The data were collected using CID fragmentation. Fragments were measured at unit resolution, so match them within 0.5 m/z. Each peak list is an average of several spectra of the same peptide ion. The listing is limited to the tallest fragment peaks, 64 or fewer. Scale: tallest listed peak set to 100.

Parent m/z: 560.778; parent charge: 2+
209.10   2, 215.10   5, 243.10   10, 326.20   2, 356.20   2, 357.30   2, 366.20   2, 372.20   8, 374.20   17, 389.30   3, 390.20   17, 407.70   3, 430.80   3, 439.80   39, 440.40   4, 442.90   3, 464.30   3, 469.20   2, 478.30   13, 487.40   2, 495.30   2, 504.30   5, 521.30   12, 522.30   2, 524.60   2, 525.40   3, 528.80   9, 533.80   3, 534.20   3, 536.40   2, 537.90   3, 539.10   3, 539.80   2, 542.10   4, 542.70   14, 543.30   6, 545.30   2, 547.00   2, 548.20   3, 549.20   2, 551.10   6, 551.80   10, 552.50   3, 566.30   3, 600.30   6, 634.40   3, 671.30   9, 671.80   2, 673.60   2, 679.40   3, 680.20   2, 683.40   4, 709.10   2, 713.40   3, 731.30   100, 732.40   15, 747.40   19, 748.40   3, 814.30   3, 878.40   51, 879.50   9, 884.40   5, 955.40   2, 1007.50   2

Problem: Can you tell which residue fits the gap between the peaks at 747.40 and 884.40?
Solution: The difference is 137.00, which corresponds to histidine (H), residue mass 137.06.

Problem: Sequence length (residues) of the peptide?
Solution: Length: 9 residues.

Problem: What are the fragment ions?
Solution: 374.20 y3, 521.30 y4, 634.40 y5, 731.30 y6, 878.40 y7, 439.80 y7^2, 1007.50 y8, 243.10 b2, 390.20 b3, 600.30 b5, 747.40 b6, 884.40 b7, 955.40 b8, 478.30 b8^2, 356.20 y3-H2O, 713.40 y6-H2O, 372.20 b3-H2O, 469.20 b4-H2O, 215.10 a2, 551.80 precursor-H2O^2, 522.30 y4 M+1, 732.40 y6 M+1, 748.40 b6 M+1, 879.50 y7 M+1

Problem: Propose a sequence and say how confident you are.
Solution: IEM(ox)PLFHAF (99%)